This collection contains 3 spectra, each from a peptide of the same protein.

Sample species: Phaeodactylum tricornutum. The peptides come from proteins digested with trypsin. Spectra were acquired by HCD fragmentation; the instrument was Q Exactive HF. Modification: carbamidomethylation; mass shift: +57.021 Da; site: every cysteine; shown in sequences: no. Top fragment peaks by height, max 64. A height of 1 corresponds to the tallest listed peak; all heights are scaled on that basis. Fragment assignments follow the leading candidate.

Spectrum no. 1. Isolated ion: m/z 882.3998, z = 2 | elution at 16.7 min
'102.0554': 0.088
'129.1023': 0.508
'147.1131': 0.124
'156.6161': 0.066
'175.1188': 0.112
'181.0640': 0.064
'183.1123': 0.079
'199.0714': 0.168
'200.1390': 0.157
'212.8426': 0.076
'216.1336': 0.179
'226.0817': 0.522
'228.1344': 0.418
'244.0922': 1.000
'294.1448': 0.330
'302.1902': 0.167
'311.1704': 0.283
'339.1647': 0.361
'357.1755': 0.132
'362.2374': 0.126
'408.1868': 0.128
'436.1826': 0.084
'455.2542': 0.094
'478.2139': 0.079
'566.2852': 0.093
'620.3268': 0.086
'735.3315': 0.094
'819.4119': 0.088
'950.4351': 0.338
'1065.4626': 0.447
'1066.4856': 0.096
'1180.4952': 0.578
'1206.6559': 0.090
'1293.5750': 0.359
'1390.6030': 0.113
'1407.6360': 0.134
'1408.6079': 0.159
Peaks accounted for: [(147.1131, "y1"), (362.2374, "y3"), (620.3268, "y5"), (950.4351, "y8"), (1065.4626, "y9"), (1180.4952, "y10"), (1293.5750, "y11"), (1407.6360, "y12"), (244.0922, "b2"), (357.1755, "b3"), (129.1023, "y1-18"), (1390.6030, "y12-17"), (226.0817, "b2-18"), (339.1647, "b3-18"), (566.2852, "b5-18"), (102.0554, "a1"), (200.1390, "int. NL-28"), (216.1336, "int. SK"), (228.1344, "int. NL")]
Peptide call: ENLNLDDSQDEESKK, secure

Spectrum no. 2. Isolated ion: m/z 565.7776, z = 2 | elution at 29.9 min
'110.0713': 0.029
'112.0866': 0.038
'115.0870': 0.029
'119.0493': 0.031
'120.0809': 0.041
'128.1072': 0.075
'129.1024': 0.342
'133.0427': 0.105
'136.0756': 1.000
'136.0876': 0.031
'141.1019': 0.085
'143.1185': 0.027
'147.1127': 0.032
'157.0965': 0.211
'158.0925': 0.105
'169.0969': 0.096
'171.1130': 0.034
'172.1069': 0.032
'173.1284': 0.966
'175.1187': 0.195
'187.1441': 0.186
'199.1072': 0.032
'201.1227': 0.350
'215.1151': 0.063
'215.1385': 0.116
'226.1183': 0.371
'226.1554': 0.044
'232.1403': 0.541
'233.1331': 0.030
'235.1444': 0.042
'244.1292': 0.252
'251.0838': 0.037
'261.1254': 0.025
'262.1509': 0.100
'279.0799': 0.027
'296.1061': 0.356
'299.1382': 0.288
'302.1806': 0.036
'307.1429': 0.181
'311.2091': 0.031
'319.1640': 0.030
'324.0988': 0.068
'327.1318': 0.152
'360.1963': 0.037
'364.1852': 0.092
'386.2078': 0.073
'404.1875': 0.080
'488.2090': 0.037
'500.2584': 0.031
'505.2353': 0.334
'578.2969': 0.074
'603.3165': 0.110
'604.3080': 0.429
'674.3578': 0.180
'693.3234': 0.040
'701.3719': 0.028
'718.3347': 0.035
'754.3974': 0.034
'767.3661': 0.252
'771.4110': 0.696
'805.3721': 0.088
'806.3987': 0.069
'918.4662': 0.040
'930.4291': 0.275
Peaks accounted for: [(175.1187, "y1"), (232.1403, "y2"), (404.1875, "y4"), (505.2353, "y5"), (604.3080, "y6"), (767.3661, "y7"), (930.4291, "y8"), (201.1227, "b2"), (364.1852, "b3"), (158.0925, "y1-17"), (215.1151, "y2-17"), (488.2090, "y5-17"), (173.1284, "a2"), (299.1382, "int. YY-28"), (327.1318, "int. YY"), (112.0866, "imm R-17"), (136.0756, "imm Y")]
Peptide call: SIYYVTGDGR, secure
Likely interfering peptide: GVSLPAGSVGAGR/2 at m/z 564.31, with b2 157.0965, b3 244.1292, y4 360.1963, y7 603.3165, y8 674.3578, y9 771.4110

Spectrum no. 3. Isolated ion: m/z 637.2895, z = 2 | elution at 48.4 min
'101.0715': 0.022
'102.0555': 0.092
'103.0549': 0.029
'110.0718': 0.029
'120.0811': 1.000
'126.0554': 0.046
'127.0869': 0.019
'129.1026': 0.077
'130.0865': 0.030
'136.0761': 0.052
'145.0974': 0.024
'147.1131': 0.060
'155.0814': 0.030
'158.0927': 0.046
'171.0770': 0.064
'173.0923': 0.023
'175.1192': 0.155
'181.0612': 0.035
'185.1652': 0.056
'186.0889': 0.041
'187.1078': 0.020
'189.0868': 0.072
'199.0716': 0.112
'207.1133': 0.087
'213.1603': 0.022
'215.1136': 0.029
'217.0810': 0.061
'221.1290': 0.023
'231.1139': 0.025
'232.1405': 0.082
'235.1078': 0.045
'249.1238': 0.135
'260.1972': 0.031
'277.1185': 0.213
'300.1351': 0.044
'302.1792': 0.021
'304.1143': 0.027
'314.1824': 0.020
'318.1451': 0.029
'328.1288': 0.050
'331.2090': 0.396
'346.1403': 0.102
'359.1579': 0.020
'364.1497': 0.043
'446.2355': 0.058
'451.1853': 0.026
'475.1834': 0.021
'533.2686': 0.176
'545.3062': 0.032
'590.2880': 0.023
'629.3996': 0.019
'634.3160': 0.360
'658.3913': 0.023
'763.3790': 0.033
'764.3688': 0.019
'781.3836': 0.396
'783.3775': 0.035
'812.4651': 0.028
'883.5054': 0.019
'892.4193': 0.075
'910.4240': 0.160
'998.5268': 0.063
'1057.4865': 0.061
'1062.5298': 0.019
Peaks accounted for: [(175.1192, "y1"), (232.1405, "y2"), (331.2090, "y3"), (446.2355, "y4"), (533.2686, "y5"), (634.3160, "y6"), (781.3836, "y7"), (910.4240, "y8"), (1057.4865, "y9"), (217.0810, "b2"), (364.1497, "b3"), (158.0927, "y1-17"), (215.1136, "y2-17"), (314.1824, "y3-17"), (763.3790, "y7-18"), (892.4193, "y8-18"), (199.0716, "b2-18"), (346.1403, "b3-18"), (475.1834, "b4-18"), (102.0555, "a1"), (189.0868, "a2"), (207.1133, "int. SF-28"), (221.1290, "int. FT-28"), (231.1139, "int. FT-18"), (235.1078, "int. SF"), (249.1238, "int. FT"), (277.1185, "int. FE"), (304.1143, "int. TSD"), (359.1579, "int. SDVG"), (451.1853, "int. FTSD"), (120.0811, "imm F")]
Peptide call: ESFEFTSDVGR, secure

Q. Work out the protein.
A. Heat shock protein Hsp90 (HSP90, B7GEF7).

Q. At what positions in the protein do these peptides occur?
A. ESFEFTSDVGR (59-69), SIYYVTGDGR (509-518), ENLNLDDSQDEESKK (566-580).

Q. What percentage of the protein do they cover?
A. 36 of 780 residues, which is 5%.